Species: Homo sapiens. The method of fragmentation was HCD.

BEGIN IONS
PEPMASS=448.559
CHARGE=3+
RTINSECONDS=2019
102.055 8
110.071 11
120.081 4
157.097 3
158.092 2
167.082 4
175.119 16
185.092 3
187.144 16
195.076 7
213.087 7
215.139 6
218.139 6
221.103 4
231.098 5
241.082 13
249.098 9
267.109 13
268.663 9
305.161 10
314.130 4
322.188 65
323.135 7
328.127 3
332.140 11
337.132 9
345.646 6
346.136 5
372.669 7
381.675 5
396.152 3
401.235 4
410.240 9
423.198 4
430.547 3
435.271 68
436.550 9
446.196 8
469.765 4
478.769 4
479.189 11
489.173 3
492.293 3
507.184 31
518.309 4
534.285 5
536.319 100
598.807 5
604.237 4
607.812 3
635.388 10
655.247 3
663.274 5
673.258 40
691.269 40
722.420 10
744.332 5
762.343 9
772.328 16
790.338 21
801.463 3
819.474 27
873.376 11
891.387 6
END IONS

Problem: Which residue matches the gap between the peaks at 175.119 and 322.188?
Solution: The residue mass of phenylalanine (F) is 147.068, which matches the gap of 147.069.

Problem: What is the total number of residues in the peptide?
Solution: It contains 11 residues.

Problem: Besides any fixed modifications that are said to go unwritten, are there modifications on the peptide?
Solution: No modification to report.

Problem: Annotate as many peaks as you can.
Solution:
* 175.119 = y(1)
* 322.188 = y(2)
* 435.271 = y(3)
* 218.139 = y(3)²⁺
* 536.319 = y(4)
* 268.663 = y(4)²⁺
* 635.388 = y(5)
* 722.420 = y(6)
* 819.474 = y(7)
* 410.240 = y(7)²⁺
* 478.769 = y(8)²⁺
* 607.812 = y(10)²⁺
* 158.092 = y(1)-NH3
* 305.161 = y(2)-NH3
* 518.309 = y(4)-H2O
* 801.463 = y(7)-H2O
* 401.235 = y(7)-H2O²⁺
* 469.765 = y(8)-H2O²⁺
* 534.285 = y(9)-H2O²⁺
* 598.807 = y(10)-H2O²⁺
* 241.082 = b(2)-H2O
* 507.184 = b(4)-H2O
* 604.237 = b(5)-H2O
* 691.269 = b(6)-H2O
* 346.136 = b(6)-H2O²⁺
* 790.338 = b(7)-H2O
* 891.387 = b(8)-H2O
* 446.196 = b(8)-H2O²⁺
* 102.055 = a(1)
* 231.098 = a(2)
* 157.097 = internal PS-CO
* 167.082 = internal PS-H2O
* 185.092 = internal PS
* 187.144 = internal TL-CO
* 215.139 = internal TL
* 249.098 = internal EH-H2O
* 267.109 = internal EH
* 396.152 = internal EEH
* 110.071 = imm H
* 120.081 = imm F

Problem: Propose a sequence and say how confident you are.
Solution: EEEHPSVTLFR (confident)